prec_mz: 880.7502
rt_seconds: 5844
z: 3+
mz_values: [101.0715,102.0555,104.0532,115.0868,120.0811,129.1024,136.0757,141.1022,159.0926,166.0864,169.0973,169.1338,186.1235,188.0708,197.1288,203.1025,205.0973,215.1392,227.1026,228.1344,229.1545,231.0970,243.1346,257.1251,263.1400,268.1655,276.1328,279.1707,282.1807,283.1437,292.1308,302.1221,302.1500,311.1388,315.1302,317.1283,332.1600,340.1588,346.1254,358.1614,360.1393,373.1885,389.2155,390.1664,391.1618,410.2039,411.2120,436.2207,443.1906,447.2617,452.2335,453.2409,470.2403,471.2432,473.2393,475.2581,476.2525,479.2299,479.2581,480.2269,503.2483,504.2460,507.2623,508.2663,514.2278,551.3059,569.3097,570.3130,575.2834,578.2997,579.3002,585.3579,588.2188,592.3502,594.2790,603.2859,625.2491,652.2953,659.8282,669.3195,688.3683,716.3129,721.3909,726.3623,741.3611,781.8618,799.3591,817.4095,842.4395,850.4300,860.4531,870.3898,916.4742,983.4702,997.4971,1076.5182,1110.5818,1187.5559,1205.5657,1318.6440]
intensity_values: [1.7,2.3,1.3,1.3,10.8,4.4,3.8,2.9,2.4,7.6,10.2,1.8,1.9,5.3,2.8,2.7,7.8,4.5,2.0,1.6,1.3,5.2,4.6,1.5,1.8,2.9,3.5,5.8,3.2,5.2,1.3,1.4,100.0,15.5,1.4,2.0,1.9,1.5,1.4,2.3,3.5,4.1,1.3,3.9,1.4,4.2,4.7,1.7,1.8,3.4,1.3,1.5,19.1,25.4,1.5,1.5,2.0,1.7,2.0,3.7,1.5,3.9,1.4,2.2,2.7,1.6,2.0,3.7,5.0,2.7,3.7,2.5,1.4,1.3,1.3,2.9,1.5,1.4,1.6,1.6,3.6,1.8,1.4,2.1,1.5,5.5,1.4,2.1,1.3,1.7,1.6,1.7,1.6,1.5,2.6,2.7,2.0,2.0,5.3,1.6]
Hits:
1. EITGRTTTSEELEDMLESGNPAIF | 90%
Modifications: none
Molecular formula: C111H178N28O44S
Error: +0.6 ppm
From protein: Syntaxin-1A (STX1A, Q16623)
Location: 154-177
Neutral mass: 2639.229 Da
Order not shown by the fragments: E1-I2, T3-T8, S9-E10, E13-D14, M15-N20, P21-A22
Assigned peaks:
| m/z | ion |
|---|---|
| 166.0864 | y1 |
| 279.1707 | y2 |
| 447.2617 | y4 |
| 243.1346 | b2 |
| 860.4531 | b8 |
| 1076.5182 | b10 |
| 1205.5657 | b11 |
| 603.2859 | b11^2 |
| 1318.6440 | b12 |
| 659.8282 | b12^2 |
| 781.8618 | b14^2 |
| 842.4395 | b8-18 |
| 1187.5559 | b11-18 |
| 594.2790 | b11-18^2 |
| 102.0555 | a1 |
| 215.1392 | a2 |
| 104.0532 | immonium M |
| 120.0811 | immonium F |

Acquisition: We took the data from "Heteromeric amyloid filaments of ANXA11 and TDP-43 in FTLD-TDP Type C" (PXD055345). This sample is of Homo sapiens origin. Conditions of this sample: material: prefrontal cortex, sarkosyl-insoluble filament extract; clinical group: FTLD-TDP type C; extract: sarkosyl-insoluble, chymotrypsin digest; fraction: 3. Protein cleavage by chymotrypsin. Mass spectrometer: Q Exactive Plus. Fragmentation method: HCD.